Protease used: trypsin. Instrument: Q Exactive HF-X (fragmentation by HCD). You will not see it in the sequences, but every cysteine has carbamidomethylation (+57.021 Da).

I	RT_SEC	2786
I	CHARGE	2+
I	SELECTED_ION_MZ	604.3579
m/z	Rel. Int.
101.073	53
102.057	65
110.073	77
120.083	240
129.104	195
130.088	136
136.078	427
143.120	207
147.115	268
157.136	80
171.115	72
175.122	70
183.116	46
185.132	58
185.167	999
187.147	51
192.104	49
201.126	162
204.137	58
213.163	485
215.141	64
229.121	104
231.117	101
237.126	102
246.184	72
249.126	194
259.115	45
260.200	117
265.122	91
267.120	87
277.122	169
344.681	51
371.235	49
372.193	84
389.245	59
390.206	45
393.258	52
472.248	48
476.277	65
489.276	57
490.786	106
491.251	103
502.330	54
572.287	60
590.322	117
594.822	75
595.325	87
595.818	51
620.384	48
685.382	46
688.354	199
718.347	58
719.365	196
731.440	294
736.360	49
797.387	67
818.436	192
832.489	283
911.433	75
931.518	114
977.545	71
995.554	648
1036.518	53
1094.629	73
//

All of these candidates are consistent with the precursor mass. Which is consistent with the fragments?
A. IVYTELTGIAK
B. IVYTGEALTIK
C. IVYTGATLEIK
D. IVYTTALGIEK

Which one? C, IVYTGATLEIK. Count the b and y ions that match: 6 for A, 7 for B, 9 for C and 7 for D.

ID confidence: 99%
Peak labels: y1 (147.115), y2 (260.200), y3 (389.245), y4 (502.330), y7 (731.440), y8 (832.489), y9 (995.554), y10 (1094.629), b2 (213.163), y1-H2O (129.104), y1-NH3 (130.088), y3-H2O (371.235), y9-H2O (977.545), y9-H2O(2+) (489.276), a2 (185.167), int. TL-CO (187.147), int. TL (215.141), int. YT-CO (237.126), int. YT (265.122), imm(E) (102.057), imm(Y) (136.078)
Likely also present: EFIVEVSAEGK [z=2] - y2 (204.137), b2 (277.122), b3 (390.206), y5 (491.251), y6 (590.322), y7 (719.365), y8 (818.436), y9 (931.518)